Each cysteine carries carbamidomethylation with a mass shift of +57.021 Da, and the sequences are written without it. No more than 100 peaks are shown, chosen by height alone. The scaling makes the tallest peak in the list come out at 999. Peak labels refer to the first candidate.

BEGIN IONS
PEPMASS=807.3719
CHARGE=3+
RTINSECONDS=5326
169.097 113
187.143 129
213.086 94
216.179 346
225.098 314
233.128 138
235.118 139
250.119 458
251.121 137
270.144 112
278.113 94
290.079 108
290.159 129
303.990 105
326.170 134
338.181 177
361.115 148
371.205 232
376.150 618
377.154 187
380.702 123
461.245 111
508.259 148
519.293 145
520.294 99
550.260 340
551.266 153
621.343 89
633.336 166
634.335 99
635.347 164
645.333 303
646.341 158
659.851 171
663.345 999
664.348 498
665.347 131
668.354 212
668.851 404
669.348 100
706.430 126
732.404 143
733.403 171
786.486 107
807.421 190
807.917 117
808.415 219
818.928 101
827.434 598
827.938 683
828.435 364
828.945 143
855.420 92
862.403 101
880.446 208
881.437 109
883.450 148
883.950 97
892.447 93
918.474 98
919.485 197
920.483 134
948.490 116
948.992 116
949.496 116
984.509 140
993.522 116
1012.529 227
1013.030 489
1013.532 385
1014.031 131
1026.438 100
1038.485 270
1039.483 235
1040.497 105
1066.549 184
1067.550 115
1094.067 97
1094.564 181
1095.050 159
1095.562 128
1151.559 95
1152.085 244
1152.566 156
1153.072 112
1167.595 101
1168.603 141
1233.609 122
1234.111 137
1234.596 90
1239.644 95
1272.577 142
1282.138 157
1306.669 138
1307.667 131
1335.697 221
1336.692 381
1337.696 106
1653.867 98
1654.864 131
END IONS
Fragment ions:
m/z 290.079: b2+
m/z 361.115: b3+
m/z 1272.577: y11+
Proposed sequence: CEAFGWNAVIVDGHSVEELCK - fairly confident, 90%
PTMs: only the fixed ones
Mass error: +0.1 ppm
Intensity explained: 2%
Backbone bonds with an ion: 3 of 20
Organism: Bos taurus
Observed mass: 2419.094 Da
Order not shown by the fragments: C1-E2, F4-I10, V11-K21
Another precursor seems to contribute: HSLPDLPYDYGALEPHINAQIMQLHHSK [z=4] - b2+ 225.098, b3+ 338.181, y3+ 371.205, y4+ 508.259, b5+ 550.260, y5+ 621.343, b6+ 663.345, y7+ 880.446, y8+ 993.522, b9+ 1038.485, y11+ 1306.669, y14+ 1653.867

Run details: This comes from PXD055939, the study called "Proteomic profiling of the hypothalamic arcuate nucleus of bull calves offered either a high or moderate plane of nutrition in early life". The sample under study is from Bos taurus. Recorded for this sample: material: hypothalamic arcuate nucleus. The proteins were cleaved with trypsin. Tandem mass spectra were obtained on Q Exactive HF by means of HCD fragmentation.